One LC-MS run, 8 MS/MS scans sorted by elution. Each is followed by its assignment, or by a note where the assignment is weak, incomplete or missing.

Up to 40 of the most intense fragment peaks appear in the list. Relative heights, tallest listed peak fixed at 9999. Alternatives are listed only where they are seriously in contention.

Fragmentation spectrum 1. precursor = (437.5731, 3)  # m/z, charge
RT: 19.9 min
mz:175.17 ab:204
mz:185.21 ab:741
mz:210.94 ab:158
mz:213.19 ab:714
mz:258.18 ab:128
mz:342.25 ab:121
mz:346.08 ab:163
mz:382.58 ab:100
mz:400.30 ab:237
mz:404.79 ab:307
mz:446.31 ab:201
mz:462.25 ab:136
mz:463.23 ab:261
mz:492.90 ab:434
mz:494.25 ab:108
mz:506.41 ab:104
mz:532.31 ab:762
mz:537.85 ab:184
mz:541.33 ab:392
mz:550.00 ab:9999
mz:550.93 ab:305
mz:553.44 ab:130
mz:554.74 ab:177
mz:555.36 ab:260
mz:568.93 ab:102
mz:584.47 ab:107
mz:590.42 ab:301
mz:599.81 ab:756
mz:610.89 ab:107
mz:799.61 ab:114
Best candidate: LVNGQS[Formyl]HISLSK [35%]; else LVNGQSHIS[Formyl]LSK [25%]; else LVNGQSHISLS[Formyl]K [25%]
Too few site-determining ions to place the modification firmly.
Fragment matches for the first candidate:
mz:175.17 ab:204 = ?
mz:185.21 ab:741 = a2
mz:210.94 ab:158 = ?
mz:213.19 ab:714 = b2
mz:258.18 ab:128 = ?
mz:342.25 ab:121 = ?
mz:346.08 ab:163 = ?
mz:382.58 ab:100 = ?
mz:400.30 ab:237 = y7^2
mz:404.79 ab:307 = ?
mz:446.31 ab:201 = ?
mz:462.25 ab:136 = ?
mz:463.23 ab:261 = ?
mz:492.90 ab:434 = y9^2
mz:494.25 ab:108 = ?
mz:506.41 ab:104 = ?
mz:532.31 ab:762 = ?
mz:537.85 ab:184 = ?
mz:541.33 ab:392 = ?
mz:550.00 ab:9999 = y10^2
mz:550.93 ab:305 = ?
mz:553.44 ab:130 = ?
mz:554.74 ab:177 = ?
mz:555.36 ab:260 = ?
mz:568.93 ab:102 = ?
mz:584.47 ab:107 = ?
mz:590.42 ab:301 = y11-H2O^2
mz:599.81 ab:756 = ?
mz:610.89 ab:107 = ?
mz:799.61 ab:114 = ?

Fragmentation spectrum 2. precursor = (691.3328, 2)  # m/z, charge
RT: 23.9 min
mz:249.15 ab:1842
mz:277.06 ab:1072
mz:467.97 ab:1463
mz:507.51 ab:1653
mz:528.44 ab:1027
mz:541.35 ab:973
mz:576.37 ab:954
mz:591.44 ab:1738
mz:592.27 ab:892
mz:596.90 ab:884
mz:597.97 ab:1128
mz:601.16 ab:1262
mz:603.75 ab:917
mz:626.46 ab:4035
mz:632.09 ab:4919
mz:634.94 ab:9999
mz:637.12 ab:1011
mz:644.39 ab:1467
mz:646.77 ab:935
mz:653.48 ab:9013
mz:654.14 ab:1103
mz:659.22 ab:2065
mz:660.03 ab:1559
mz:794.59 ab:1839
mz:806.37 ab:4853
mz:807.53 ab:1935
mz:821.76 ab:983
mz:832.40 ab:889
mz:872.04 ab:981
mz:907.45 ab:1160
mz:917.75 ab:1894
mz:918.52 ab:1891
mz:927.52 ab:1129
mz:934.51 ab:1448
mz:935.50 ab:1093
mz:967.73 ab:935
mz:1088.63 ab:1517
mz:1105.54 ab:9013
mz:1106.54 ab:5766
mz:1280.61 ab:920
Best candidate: IYGNQDTS[Formyl]SQLK [25%]; else IYGNQDT[Formyl]SSQLK [10%]
Too few site-determining ions to place the modification firmly.
Fragment matches for the first candidate:
mz:249.15 ab:1842 = a2
mz:277.06 ab:1072 = b2
mz:467.97 ab:1463 = y8^2
mz:507.51 ab:1653 = ?
mz:528.44 ab:1027 = ?
mz:541.35 ab:973 = ?
mz:576.37 ab:954 = b5
mz:591.44 ab:1738 = ?
mz:592.27 ab:892 = ?
mz:596.90 ab:884 = ?
mz:597.97 ab:1128 = ?
mz:601.16 ab:1262 = ?
mz:603.75 ab:917 = ?
mz:626.46 ab:4035 = ?
mz:632.09 ab:4919 = ?
mz:634.94 ab:9999 = y11^2
mz:637.12 ab:1011 = ?
mz:644.39 ab:1467 = ?
mz:646.77 ab:935 = ?
mz:653.48 ab:9013 = ?
mz:654.14 ab:1103 = ?
mz:659.22 ab:2065 = ?
mz:660.03 ab:1559 = ?
mz:794.59 ab:1839 = ?
mz:806.37 ab:4853 = y7
mz:807.53 ab:1935 = y7 M+1
mz:821.76 ab:983 = ?
mz:832.40 ab:889 = ?
mz:872.04 ab:981 = ?
mz:907.45 ab:1160 = b8
mz:917.75 ab:1894 = ?
mz:918.52 ab:1891 = ?
mz:927.52 ab:1129 = ?
mz:934.51 ab:1448 = y8
mz:935.50 ab:1093 = y8 M+1
mz:967.73 ab:935 = ?
mz:1088.63 ab:1517 = ?
mz:1105.54 ab:9013 = y10
mz:1106.54 ab:5766 = y10 M+1
mz:1280.61 ab:920 = ?

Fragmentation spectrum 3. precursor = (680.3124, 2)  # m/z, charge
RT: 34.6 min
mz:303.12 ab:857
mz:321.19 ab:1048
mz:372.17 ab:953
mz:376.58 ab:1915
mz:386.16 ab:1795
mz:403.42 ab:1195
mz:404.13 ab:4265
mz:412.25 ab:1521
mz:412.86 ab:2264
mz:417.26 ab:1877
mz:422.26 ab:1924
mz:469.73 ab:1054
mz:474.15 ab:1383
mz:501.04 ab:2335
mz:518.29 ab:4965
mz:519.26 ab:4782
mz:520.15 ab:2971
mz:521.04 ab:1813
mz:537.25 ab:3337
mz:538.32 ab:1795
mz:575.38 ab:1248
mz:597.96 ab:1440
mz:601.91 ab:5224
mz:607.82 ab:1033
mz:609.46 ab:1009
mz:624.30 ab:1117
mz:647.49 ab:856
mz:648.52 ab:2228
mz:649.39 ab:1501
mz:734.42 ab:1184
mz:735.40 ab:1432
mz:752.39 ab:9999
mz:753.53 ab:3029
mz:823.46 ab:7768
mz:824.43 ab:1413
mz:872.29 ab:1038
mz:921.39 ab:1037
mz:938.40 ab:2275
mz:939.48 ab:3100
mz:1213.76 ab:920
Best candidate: [Formyl]-EYTDASFTNRK [90%]
Fragment matches:
mz:303.12 ab:857 = b2-H2O or y2
mz:321.19 ab:1048 = b2
mz:372.17 ab:953 = ?
mz:376.58 ab:1915 = ?
mz:386.16 ab:1795 = ?
mz:403.42 ab:1195 = y7-H2O^2
mz:404.13 ab:4265 = b3-H2O
mz:412.25 ab:1521 = y7^2
mz:412.86 ab:2264 = ?
mz:417.26 ab:1877 = y3
mz:422.26 ab:1924 = b3
mz:469.73 ab:1054 = y8^2
mz:474.15 ab:1383 = ?
mz:501.04 ab:2335 = ?
mz:518.29 ab:4965 = y4
mz:519.26 ab:4782 = ?
mz:520.15 ab:2971 = ?
mz:521.04 ab:1813 = ?
mz:537.25 ab:3337 = b4
mz:538.32 ab:1795 = ?
mz:575.38 ab:1248 = ?
mz:597.96 ab:1440 = ?
mz:601.91 ab:5224 = y10^2
mz:607.82 ab:1033 = ?
mz:609.46 ab:1009 = ?
mz:624.30 ab:1117 = ?
mz:647.49 ab:856 = ?
mz:648.52 ab:2228 = ?
mz:649.39 ab:1501 = ?
mz:734.42 ab:1184 = y6-H2O
mz:735.40 ab:1432 = y6-NH3
mz:752.39 ab:9999 = y6
mz:753.53 ab:3029 = y6 M+1
mz:823.46 ab:7768 = y7
mz:824.43 ab:1413 = y7 M+1
mz:872.29 ab:1038 = ?
mz:921.39 ab:1037 = ?
mz:938.40 ab:2275 = y8
mz:939.48 ab:3100 = ?
mz:1213.76 ab:920 = ?

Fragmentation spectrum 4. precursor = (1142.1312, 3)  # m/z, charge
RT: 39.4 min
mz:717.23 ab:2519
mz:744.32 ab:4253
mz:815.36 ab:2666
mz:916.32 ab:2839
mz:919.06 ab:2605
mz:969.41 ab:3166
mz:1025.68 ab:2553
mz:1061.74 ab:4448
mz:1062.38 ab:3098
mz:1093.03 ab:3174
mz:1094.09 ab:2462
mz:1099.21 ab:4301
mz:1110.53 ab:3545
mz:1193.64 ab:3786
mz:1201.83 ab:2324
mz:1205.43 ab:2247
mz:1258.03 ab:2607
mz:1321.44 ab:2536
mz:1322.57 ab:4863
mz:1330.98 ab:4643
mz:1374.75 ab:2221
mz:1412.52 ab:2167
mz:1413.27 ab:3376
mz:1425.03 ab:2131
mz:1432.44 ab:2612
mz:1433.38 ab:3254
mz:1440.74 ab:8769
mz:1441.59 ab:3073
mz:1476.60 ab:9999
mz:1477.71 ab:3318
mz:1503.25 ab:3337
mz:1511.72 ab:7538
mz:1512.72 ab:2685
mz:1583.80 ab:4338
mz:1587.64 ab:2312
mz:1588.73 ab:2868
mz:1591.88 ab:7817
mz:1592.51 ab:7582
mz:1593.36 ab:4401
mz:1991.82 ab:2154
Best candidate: IQC[Carbamidomethyl]AAGYEQ[Deamidated]SEHNVC[Carbamidomethyl]QDIDEC[Carbamidomethyl]TAGTHNC[Carbamidomethyl]R [45%]; else IQC[Carbamidomethyl]AAGYEQSEHNVC[Carbamidomethyl]QDIDEC[Carbamidomethyl]TAGTHNC[Carbamidomethyl]R selected as M+1 [30%]; else IQC[Carbamidomethyl]AAGYEQSEHN[Deamidated]VC[Carbamidomethyl]QDIDEC[Carbamidomethyl]TAGTHNC[Carbamidomethyl]R [10%]
Fragment matches for the first candidate:
mz:717.23 ab:2519 = y12^2
mz:744.32 ab:4253 = y6
mz:815.36 ab:2666 = y7
mz:916.32 ab:2839 = y8
mz:919.06 ab:2605 = y15^2
mz:969.41 ab:3166 = ?
mz:1025.68 ab:2553 = y17^2
mz:1061.74 ab:4448 = y27^3
mz:1062.38 ab:3098 = ?
mz:1093.03 ab:3174 = ?
mz:1094.09 ab:2462 = ?
mz:1099.21 ab:4301 = ?
mz:1110.53 ab:3545 = b19^2
mz:1193.64 ab:3786 = ?
mz:1201.83 ab:2324 = y20^2
mz:1205.43 ab:2247 = y10
mz:1258.03 ab:2607 = ?
mz:1321.44 ab:2536 = ?
mz:1322.57 ab:4863 = ?
mz:1330.98 ab:4643 = y22^2
mz:1374.75 ab:2221 = ?
mz:1412.52 ab:2167 = y23^2
mz:1413.27 ab:3376 = ?
mz:1425.03 ab:2131 = ?
mz:1432.44 ab:2612 = y24-H2O^2 or y24-NH3^2
mz:1433.38 ab:3254 = y12
mz:1440.74 ab:8769 = y24^2
mz:1441.59 ab:3073 = ?
mz:1476.60 ab:9999 = y25^2
mz:1477.71 ab:3318 = ?
mz:1503.25 ab:3337 = ?
mz:1511.72 ab:7538 = ?
mz:1512.72 ab:2685 = ?
mz:1583.80 ab:4338 = ?
mz:1587.64 ab:2312 = ?
mz:1588.73 ab:2868 = b14
mz:1591.88 ab:7817 = y27^2
mz:1592.51 ab:7582 = ?
mz:1593.36 ab:4401 = ?
mz:1991.82 ab:2154 = b17

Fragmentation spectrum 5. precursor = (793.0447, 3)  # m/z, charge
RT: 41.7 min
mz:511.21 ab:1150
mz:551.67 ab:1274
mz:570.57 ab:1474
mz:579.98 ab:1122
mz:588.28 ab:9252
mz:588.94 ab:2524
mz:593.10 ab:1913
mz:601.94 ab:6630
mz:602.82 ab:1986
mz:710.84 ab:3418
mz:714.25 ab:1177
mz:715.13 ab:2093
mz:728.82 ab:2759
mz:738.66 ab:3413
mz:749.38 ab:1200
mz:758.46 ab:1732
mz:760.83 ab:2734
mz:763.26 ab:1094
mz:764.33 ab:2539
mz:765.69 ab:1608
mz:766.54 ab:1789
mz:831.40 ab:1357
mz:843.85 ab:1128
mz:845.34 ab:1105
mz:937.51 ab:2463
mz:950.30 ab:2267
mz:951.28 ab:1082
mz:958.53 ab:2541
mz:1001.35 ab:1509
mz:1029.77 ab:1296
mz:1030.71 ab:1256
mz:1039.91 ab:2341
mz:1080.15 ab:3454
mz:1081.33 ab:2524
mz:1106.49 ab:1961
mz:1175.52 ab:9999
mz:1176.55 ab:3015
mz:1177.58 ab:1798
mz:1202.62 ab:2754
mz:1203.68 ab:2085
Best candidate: [Formyl]-HPLKPDNQPFPQSVSESC[Carbamidomethyl]PGK [35%]
Fragment matches:
mz:511.21 ab:1150 = ?
mz:551.67 ab:1274 = ?
mz:570.57 ab:1474 = ?
mz:579.98 ab:1122 = ?
mz:588.28 ab:9252 = y11^2
mz:588.94 ab:2524 = ?
mz:593.10 ab:1913 = ?
mz:601.94 ab:6630 = b10^2
mz:602.82 ab:1986 = ?
mz:710.84 ab:3418 = ?
mz:714.25 ab:1177 = b12^2
mz:715.13 ab:2093 = ?
mz:728.82 ab:2759 = ?
mz:738.66 ab:3413 = ?
mz:749.38 ab:1200 = ?
mz:758.46 ab:1732 = ?
mz:760.83 ab:2734 = ?
mz:763.26 ab:1094 = ?
mz:764.33 ab:2539 = y7
mz:765.69 ab:1608 = ?
mz:766.54 ab:1789 = ?
mz:831.40 ab:1357 = y15^2
mz:843.85 ab:1128 = ?
mz:845.34 ab:1105 = y8-H2O
mz:937.51 ab:2463 = y17^2
mz:950.30 ab:2267 = y9 or b17-H2O^2
mz:951.28 ab:1082 = ?
mz:958.53 ab:2541 = b8
mz:1001.35 ab:1509 = y18^2
mz:1029.77 ab:1296 = ?
mz:1030.71 ab:1256 = ?
mz:1039.91 ab:2341 = ?
mz:1080.15 ab:3454 = ?
mz:1081.33 ab:2524 = ?
mz:1106.49 ab:1961 = y20^2
mz:1175.52 ab:9999 = y11
mz:1176.55 ab:3015 = y11 M+1
mz:1177.58 ab:1798 = ?
mz:1202.62 ab:2754 = b10
mz:1203.68 ab:2085 = b10 M+1

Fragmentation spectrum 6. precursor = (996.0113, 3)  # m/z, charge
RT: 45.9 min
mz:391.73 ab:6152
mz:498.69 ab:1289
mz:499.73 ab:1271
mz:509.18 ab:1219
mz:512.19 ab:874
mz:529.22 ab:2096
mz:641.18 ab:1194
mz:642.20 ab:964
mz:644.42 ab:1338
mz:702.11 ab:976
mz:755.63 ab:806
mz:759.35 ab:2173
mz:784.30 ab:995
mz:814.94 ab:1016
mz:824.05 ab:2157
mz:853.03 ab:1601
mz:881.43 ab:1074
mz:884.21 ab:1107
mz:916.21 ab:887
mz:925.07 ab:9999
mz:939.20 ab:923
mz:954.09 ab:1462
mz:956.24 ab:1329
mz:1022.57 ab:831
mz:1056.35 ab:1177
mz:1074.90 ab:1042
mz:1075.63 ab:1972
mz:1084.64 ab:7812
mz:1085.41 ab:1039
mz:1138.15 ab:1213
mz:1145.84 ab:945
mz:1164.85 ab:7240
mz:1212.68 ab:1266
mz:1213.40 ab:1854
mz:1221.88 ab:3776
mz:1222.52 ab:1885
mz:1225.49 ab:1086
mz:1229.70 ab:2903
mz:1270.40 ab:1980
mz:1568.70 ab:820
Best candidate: C[Carbamidomethyl]NGDN[Ammonia-loss]DC[Carbamidomethyl]GDFSDEDDC[Carbamidomethyl]ESEPRPPC[Carbamidomethyl]R [65%]; else C[Carbamidomethyl]N[Ammonia-loss]GDNDC[Carbamidomethyl]GDFSDEDDC[Carbamidomethyl]ESEPRPPC[Carbamidomethyl]R [10%]
Too few site-determining ions to place the modification firmly.
Fragment matches for the first candidate:
mz:391.73 ab:6152 = y6^2
mz:498.69 ab:1289 = ?
mz:499.73 ab:1271 = ?
mz:509.18 ab:1219 = ?
mz:512.19 ab:874 = y4-NH3
mz:529.22 ab:2096 = y4
mz:641.18 ab:1194 = b6-H2O
mz:642.20 ab:964 = ?
mz:644.42 ab:1338 = y10^2
mz:702.11 ab:976 = y11^2
mz:755.63 ab:806 = ?
mz:759.35 ab:2173 = y12^2
mz:784.30 ab:995 = ?
mz:814.94 ab:1016 = y13-H2O^2 or y20^3
mz:824.05 ab:2157 = y13^2
mz:853.03 ab:1601 = ?
mz:881.43 ab:1074 = y14^2
mz:884.21 ab:1107 = ?
mz:916.21 ab:887 = ?
mz:925.07 ab:9999 = y15^2
mz:939.20 ab:923 = ?
mz:954.09 ab:1462 = ?
mz:956.24 ab:1329 = ?
mz:1022.57 ab:831 = ?
mz:1056.35 ab:1177 = y17^2
mz:1074.90 ab:1042 = ?
mz:1075.63 ab:1972 = y18-H2O^2
mz:1084.64 ab:7812 = y18^2
mz:1085.41 ab:1039 = ?
mz:1138.15 ab:1213 = b10
mz:1145.84 ab:945 = ?
mz:1164.85 ab:7240 = y19^2
mz:1212.68 ab:1266 = ?
mz:1213.40 ab:1854 = ?
mz:1221.88 ab:3776 = y20^2
mz:1222.52 ab:1885 = ?
mz:1225.49 ab:1086 = b11
mz:1229.70 ab:2903 = b21^2
mz:1270.40 ab:1980 = y21^2 or y10-NH3
mz:1568.70 ab:820 = ?

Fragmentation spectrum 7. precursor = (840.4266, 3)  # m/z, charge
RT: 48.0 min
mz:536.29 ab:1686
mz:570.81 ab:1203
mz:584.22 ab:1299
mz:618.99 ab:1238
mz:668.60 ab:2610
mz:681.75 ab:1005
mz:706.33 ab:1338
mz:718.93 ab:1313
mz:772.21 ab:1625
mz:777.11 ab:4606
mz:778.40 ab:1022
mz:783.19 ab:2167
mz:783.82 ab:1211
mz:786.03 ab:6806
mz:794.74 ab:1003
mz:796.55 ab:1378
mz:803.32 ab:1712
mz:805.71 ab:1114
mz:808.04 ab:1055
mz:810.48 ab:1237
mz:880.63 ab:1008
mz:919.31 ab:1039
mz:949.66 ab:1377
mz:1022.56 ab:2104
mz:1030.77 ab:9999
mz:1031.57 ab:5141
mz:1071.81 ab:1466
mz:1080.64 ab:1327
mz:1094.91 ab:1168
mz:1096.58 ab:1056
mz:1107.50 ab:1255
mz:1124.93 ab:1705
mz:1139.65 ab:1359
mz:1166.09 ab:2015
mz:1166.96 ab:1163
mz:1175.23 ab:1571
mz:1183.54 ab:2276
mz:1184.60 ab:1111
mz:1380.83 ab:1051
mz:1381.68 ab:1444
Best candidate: AVC[Carbamidomethyl]KPVRC[Carbamidomethyl]PAPVSFENGIYTPR selected as M+1 [60%]; else AVC[Carbamidomethyl]KPVRC[Carbamidomethyl]PAPVSFEN[Deamidated]GIYTPR [20%]
Fragment matches for the first candidate:
mz:536.29 ab:1686 = y4
mz:570.81 ab:1203 = ?
mz:584.22 ab:1299 = ?
mz:618.99 ab:1238 = b11^2
mz:668.60 ab:2610 = b12^2
mz:681.75 ab:1005 = ?
mz:706.33 ab:1338 = y6
mz:718.93 ab:1313 = ?
mz:772.21 ab:1625 = ?
mz:777.11 ab:4606 = ?
mz:778.40 ab:1022 = ?
mz:783.19 ab:2167 = ?
mz:783.82 ab:1211 = ?
mz:786.03 ab:6806 = ?
mz:794.74 ab:1003 = ?
mz:796.55 ab:1378 = ?
mz:803.32 ab:1712 = y7-NH3
mz:805.71 ab:1114 = ?
mz:808.04 ab:1055 = ?
mz:810.48 ab:1237 = ?
mz:880.63 ab:1008 = ?
mz:919.31 ab:1039 = ?
mz:949.66 ab:1377 = y8
mz:1022.56 ab:2104 = ?
mz:1030.77 ab:9999 = y18^2
mz:1031.57 ab:5141 = ?
mz:1071.81 ab:1466 = ?
mz:1080.64 ab:1327 = ?
mz:1094.91 ab:1168 = y19^2
mz:1096.58 ab:1056 = y9
mz:1107.50 ab:1255 = ?
mz:1124.93 ab:1705 = ?
mz:1139.65 ab:1359 = b10
mz:1166.09 ab:2015 = ?
mz:1166.96 ab:1163 = ?
mz:1175.23 ab:1571 = ?
mz:1183.54 ab:2276 = y10
mz:1184.60 ab:1111 = y10 M+1
mz:1380.83 ab:1051 = ?
mz:1381.68 ab:1444 = ?

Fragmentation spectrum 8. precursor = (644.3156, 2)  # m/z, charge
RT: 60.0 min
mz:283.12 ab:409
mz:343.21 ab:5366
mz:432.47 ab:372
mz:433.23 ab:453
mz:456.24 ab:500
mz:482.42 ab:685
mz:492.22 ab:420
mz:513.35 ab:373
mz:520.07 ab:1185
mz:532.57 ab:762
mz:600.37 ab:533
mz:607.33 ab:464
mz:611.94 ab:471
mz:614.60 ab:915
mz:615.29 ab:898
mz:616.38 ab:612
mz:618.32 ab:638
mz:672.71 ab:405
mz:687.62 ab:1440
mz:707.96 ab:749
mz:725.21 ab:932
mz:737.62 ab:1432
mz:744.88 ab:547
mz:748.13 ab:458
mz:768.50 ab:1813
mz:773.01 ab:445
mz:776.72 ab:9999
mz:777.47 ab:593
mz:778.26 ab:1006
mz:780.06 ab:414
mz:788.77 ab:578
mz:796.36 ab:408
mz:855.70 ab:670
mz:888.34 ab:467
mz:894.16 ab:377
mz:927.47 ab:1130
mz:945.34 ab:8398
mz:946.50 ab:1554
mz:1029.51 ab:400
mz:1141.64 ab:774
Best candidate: [Formyl]-EMSGSPASGIPVK [80%]; else EMS[Formyl]GSPASGIPVK [5%]
Too few site-determining ions to place the modification firmly.
Fragment matches for the first candidate:
mz:283.12 ab:409 = ?
mz:343.21 ab:5366 = y3
mz:432.47 ab:372 = ?
mz:433.23 ab:453 = b4
mz:456.24 ab:500 = y4
mz:482.42 ab:685 = ?
mz:492.22 ab:420 = a5
mz:513.35 ab:373 = y5
mz:520.07 ab:1185 = b5
mz:532.57 ab:762 = ?
mz:600.37 ab:533 = y6
mz:607.33 ab:464 = ?
mz:611.94 ab:471 = ?
mz:614.60 ab:915 = ?
mz:615.29 ab:898 = ?
mz:616.38 ab:612 = ?
mz:618.32 ab:638 = ?
mz:672.71 ab:405 = ?
mz:687.62 ab:1440 = ?
mz:707.96 ab:749 = ?
mz:725.21 ab:932 = ?
mz:737.62 ab:1432 = ?
mz:744.88 ab:547 = ?
mz:748.13 ab:458 = ?
mz:768.50 ab:1813 = y8
mz:773.01 ab:445 = ?
mz:776.72 ab:9999 = ?
mz:777.47 ab:593 = ?
mz:778.26 ab:1006 = ?
mz:780.06 ab:414 = ?
mz:788.77 ab:578 = ?
mz:796.36 ab:408 = ?
mz:855.70 ab:670 = ?
mz:888.34 ab:467 = ?
mz:894.16 ab:377 = ?
mz:927.47 ab:1130 = b10-H2O
mz:945.34 ab:8398 = b10
mz:946.50 ab:1554 = b10 M+1
mz:1029.51 ab:400 = ?
mz:1141.64 ab:774 = b12

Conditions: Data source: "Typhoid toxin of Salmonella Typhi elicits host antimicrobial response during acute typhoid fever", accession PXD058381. The material is from Homo sapiens. Plasma proteomics of human participants challenged with wild-type toxigenic or toxin-negative Salmonella Typhi, compared with uninfected baseline samples. The study asks which host proteins are released in response to typhoid toxin during bacteraemia. Plasma immunodepleted of 14 abundant proteins (MARS-14), acetone precipitated, S-Trap trypsin digestion; nanoLC (125 min gradient, C18) on Orbitrap Elite, label-free quantification with MaxQuant. Cleavage enzyme: trypsin. The instrument was LTQ Orbitrap Elite, and the fragmentation method was CID. MS2 resolution: low (0.5 m/z tolerance).